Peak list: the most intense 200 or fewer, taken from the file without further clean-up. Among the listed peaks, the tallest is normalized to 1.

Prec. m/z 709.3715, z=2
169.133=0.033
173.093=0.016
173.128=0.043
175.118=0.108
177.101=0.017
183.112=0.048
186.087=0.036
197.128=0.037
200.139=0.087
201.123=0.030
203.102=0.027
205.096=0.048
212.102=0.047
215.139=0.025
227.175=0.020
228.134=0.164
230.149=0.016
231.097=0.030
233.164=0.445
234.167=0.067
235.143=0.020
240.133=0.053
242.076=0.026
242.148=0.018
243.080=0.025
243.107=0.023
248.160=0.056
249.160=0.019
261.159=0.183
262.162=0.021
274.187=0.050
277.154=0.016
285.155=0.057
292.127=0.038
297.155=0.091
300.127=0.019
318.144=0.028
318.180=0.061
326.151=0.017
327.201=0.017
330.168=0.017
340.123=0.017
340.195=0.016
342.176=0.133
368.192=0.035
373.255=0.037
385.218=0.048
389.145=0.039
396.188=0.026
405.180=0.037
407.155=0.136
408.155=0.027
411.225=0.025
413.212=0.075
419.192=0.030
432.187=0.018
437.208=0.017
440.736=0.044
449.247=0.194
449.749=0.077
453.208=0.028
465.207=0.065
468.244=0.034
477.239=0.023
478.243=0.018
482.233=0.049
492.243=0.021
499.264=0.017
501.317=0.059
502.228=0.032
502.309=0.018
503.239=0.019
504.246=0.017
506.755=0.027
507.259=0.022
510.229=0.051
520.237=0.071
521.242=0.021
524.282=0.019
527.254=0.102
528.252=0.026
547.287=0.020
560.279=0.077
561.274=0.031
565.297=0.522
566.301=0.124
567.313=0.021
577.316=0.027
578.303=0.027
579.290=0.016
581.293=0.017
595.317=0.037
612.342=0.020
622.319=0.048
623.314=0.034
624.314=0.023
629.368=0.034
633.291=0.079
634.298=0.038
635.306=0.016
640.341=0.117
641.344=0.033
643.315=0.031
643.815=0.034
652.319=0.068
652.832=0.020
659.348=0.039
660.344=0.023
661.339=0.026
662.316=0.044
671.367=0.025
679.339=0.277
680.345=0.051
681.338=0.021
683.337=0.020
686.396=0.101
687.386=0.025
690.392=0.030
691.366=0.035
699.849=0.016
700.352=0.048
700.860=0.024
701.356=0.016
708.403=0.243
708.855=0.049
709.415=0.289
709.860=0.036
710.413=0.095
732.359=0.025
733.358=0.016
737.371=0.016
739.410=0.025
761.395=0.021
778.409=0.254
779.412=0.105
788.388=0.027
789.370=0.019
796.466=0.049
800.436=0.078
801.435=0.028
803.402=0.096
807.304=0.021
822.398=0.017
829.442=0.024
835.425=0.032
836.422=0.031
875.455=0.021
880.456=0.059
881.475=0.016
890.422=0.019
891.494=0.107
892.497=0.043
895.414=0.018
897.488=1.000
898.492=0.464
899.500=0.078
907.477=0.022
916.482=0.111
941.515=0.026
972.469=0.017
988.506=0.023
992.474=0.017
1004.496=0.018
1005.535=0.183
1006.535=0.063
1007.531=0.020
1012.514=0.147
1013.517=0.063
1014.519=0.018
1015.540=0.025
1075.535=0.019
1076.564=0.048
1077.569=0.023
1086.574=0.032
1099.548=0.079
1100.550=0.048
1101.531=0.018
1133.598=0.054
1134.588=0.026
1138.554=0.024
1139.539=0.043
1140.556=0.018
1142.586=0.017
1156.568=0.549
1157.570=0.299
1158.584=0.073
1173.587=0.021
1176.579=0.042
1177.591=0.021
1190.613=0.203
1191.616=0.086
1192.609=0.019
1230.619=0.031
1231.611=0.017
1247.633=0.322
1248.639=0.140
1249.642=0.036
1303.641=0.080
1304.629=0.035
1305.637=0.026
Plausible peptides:
1. (cam)-LGGGANVVQPGYTK (prob. 0.85)
2. none of these (prob. 0.15)
Modified residues: carbamidomethylation on the N-terminus | Molecular formula: C62H100N18O20 | Explained intensity: 24% | Bonds covered: 10 of 13 | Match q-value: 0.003 | From protein: Aquaporin PIP1 2b (LOC107779998, A0A0A8WHB3) | Position in protein: 162-175 | Order taken from the database: V7-Q9, T13-K14
Peak annotations:
y2 +TK	248.16
y3 +Y	411.23
y4 +G	468.24
y5 +P	565.30
y8 +VVQ	891.49
y9 +N	1005.54
y10 +A	1076.56
y11 +G	1133.60
y12 +G	1190.61
y13 +G	1247.63
b2 +(cam)-LG	228.13
b3 +G	285.16
b4 +G	342.18
b5 +A	413.21
b6 +N	527.25
y2-H2O	230.15
y5-H2O	547.29
y9-NH3	988.51
y12-NH3	1173.59
b6-NH3	510.23
a2	200.14
a5	385.22
a6	499.26
int GGA	186.09
int GAN	243.11
int GGAN	300.13
int PGY	318.14
int VVQ	327.20
int PGYT	419.19
y5 isotope	566.30
y8 isotope	892.50
y9 isotope	1006.54
y9 2nd isotope	1007.53
y10 isotope	1077.57
y12 isotope	1191.62
y12 2nd isotope	1192.61
y13 isotope	1248.64
y13 2nd isotope	1249.64

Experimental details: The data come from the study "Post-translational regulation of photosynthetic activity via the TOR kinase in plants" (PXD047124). Biological source: Nicotiana benthamiana. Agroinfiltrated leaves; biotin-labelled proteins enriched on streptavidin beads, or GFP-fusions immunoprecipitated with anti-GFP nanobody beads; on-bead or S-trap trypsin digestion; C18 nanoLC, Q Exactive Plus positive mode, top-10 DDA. Sample details: material: leaf; treatment: biotin labelling; extract: streptavidin enrichment of biotinylated proteins. The digesting enzyme was trypsin. Fragmentation method: HCD.